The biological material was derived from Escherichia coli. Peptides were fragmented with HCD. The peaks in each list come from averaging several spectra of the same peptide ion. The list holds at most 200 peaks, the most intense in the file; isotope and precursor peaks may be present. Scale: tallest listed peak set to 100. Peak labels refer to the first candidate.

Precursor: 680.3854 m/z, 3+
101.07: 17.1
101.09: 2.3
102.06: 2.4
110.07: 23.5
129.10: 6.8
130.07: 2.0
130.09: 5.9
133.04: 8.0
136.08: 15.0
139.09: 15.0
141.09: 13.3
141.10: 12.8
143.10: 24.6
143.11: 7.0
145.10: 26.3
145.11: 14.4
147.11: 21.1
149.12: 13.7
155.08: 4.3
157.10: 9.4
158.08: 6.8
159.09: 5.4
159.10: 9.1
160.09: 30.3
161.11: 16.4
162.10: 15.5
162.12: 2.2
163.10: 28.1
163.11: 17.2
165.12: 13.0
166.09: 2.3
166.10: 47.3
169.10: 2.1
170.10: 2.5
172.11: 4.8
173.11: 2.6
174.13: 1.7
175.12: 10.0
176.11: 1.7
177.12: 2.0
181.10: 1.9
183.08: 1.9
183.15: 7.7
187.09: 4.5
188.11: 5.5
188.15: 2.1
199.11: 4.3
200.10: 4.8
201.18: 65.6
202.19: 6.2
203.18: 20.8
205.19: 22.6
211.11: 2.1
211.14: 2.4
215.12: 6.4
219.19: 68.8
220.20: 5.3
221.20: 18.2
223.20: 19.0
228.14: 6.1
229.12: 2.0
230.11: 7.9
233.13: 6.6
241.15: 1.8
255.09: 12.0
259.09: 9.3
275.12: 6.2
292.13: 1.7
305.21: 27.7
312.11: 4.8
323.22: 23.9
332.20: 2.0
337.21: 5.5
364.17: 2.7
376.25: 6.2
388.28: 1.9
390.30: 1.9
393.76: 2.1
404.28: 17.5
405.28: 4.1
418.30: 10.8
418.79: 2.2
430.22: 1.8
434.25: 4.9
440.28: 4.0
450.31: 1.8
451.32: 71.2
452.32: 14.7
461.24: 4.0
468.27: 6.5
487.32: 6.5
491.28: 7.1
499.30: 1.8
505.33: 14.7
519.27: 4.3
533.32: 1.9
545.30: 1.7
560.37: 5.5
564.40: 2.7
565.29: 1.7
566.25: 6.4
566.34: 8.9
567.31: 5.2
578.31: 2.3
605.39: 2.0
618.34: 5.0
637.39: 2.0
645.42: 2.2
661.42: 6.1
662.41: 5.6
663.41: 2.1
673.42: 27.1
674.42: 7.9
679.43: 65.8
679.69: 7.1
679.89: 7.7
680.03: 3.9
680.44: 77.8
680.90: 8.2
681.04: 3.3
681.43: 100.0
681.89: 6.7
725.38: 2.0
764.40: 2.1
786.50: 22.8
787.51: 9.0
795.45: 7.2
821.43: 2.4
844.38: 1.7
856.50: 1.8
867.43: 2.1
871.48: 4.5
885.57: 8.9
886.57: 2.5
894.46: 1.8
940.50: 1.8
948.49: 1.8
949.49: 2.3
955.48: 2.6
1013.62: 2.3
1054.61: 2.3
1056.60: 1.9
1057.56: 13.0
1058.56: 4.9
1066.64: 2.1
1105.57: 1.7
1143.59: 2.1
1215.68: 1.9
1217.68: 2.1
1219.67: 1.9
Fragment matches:
  451.32 y1 +K[iTRAQ8plex]
  566.34 y2 +D
  795.45 y4 +TQ
  955.48 y5 +C[Carbamidomethyl]
  404.28 b1 +[iTRAQ8plex]-V
  505.33 b2 +T
  673.42 b4 +PA
  786.50 b5 +I
  885.57 b6 +V
  1013.62 b7 +Q
  487.32 b2-18
  1066.64 b8-18
  645.42 a4
  101.07 imm Q
  133.04 imm C(cam)
  305.21 tag ion
  405.28 b1 isotope
  452.32 y1 isotope
  674.42 b4 isotope
  787.51 b5 isotope
  886.57 b6 isotope
Rank 1: [iTRAQ8plex]-VTPAIVQAC[Carbamidomethyl]TQDK[iTRAQ8plex] [99%]
Modified residues: an iTRAQ 8-plex tag on the N-terminus, carbamidomethylation on C9 and an iTRAQ 8-plex tag on K13
Elemental formula: C74[13C]14H151N23[15N]2O27S
Calculated monoisotopic mass: 2038.1342 Da
Backbone bonds with an ion: 10 of 12
Protein: Acid stress chaperone HdeA (hdeA, P0AES9)
Location: 79-91